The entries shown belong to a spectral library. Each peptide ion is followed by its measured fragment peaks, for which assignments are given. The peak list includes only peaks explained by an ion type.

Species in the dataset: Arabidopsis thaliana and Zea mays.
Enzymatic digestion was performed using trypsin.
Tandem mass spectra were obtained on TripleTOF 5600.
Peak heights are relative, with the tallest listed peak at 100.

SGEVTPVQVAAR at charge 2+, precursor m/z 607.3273
1) 145.061;15% b_2
2) 246.117;10% a_3
3) 274.107;35% b_3
4) 345.175;12% a_4
5) 373.175;22% b_4
6) 416.261;12% y_4
7) 456.211;16% b_5-18
8) 643.385;9% y_6
9) 723.440;9% y_7-17
10) 740.437;100% y_7
11) 823.493;6% y_8-18
12) 841.489;80% y_8
13) 940.552;61% y_9
14) 1213.662;15% parent
Match probability: 90%

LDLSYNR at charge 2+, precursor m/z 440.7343
1) 175.122;16% y_1
2) 201.128;32% a_2
3) 229.122;52% b_2
4) 289.169;12% y_2
5) 342.212;20% b_3
6) 429.242;12% b_4
7) 452.223;52% y_3
8) 539.256;100% y_4
9) 634.319;30% y_5-18
10) 652.342;16% y_5
11) 749.365;8% y_6-18
12) 750.350;9% y_6-17
13) 767.370;88% y_6
Match probability: 90%

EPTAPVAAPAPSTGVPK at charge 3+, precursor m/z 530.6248
1) 147.119;9% y_1
2) 169.099;15% int. AP
3) 244.167;20% y_2
4) 268.165;18% int. APV
5) 310.145;35% b_3-18
6) 339.209;20% int. APVA
7) 343.187;15% y_7^2+
8) 381.188;19% b_4-18
9) 399.192;9% b_4
10) 577.300;31% b_6-18
11) 588.333;26% y_6
12) 595.315;22% b_6
13) 596.352;15% y_13^2+
14) 648.339;28% b_7-18
15) 666.341;22% b_7
16) 667.368;10% y_7-18
17) 685.399;89% y_7
18) 719.399;22% b_8-18
19) 737.377;66% b_8
20) 756.425;48% y_8
21) 853.479;100% y_9
22) 905.480;4% b_10
23) 924.522;14% y_10
24) 995.559;13% y_11
Match probability: 99%

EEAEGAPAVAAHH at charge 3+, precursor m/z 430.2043
1) 156.082;15% y_1
2) 187.071;5% int. EG
3) 201.090;13% int. EA
4) 231.101;11% a_2
5) 241.089;24% b_2-18
6) 258.112;17% int. AEG
7) 275.127;15% y_2-18
8) 293.137;8% y_2
9) 312.119;12% b_3-18
10) 329.147;15% int. AEGA
11) 330.132;6% b_3
12) 344.176;5% y_11^3+
13) 364.178;12% y_3
14) 387.220;5% y_8^2+
15) 417.200;6% y_4-18
16) 424.212;7% parent-18^3+
17) 435.208;33% y_4
18) 441.168;6% b_4-18
19) 471.228;10% y_10-18^2+
20) 498.198;8% b_5-18
21) 534.279;19% y_5
22) 547.298;12% int. PAVAAH
23) 569.217;7% b_6-18
24) 587.229;23% b_6
25) 605.323;16% y_6
26) 684.295;5% b_7
27) 702.365;100% y_7
28) 755.329;7% b_8
29) 830.441;52% y_9
30) 1030.510;29% y_11
Match probability: 99%

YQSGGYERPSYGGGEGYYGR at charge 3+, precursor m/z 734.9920
1) 136.078;66% imm Y
2) 264.141;8% a_2
3) 275.110;15% b_2-17
4) 292.129;29% b_2
5) 362.140;4% b_3-17
6) 377.188;4% y_3-18
7) 378.190;6% y_3-17
8) 379.151;6% b_3
9) 436.198;6% b_4
10) 493.214;5% b_5
11) 615.286;19% y_5
12) 631.771;6% y_12^2+
13) 709.830;22% y_13^2+
14) 744.343;12% y_6
15) 774.367;10% y_14^2+
16) 855.906;7% y_15^2+
17) 858.397;11% y_8
18) 912.904;28% y_17^2+
19) 947.431;23% y_18-18^2+
20) 956.413;60% y_18^2+
21) 1011.936;22% y_19-17^2+
22) 1262.540;12% y_12
23) 1459.590;4% b_14
24) 1824.757;23% y_17
25) 1911.852;100% y_18
Match probability: 99%

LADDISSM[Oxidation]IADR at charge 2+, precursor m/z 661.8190
1) 157.140;40% a_2
2) 175.123;16% y_1
3) 185.134;34% b_2
4) 290.155;16% y_2
5) 300.160;39% b_3
6) 302.105;37% int. ADD
7) 344.150;21% y_3-17
8) 361.186;31% y_3
9) 397.180;23% b_4-18
10) 415.189;74% b_4
11) 457.247;20% y_4-17
12) 474.273;30% y_4
13) 500.280;46% a_5
14) 528.268;26% b_5
15) 557.304;16% y_5-64
16) 621.298;18% y_5
17) 644.344;17% y_6-64
18) 708.340;49% y_6
19) 777.383;15% y_7-18
20) 795.355;100% y_7
21) 908.429;20% y_8
22) 1005.502;10% y_9-18
23) 1023.477;28% y_9
24) 1074.501;72% y_10-64
25) 1138.514;48% y_10
26) 1139.501;28% y_10 M+1
27) 1145.557;30% y_11-64
28) 1209.519;13% y_11
Match probability: 99%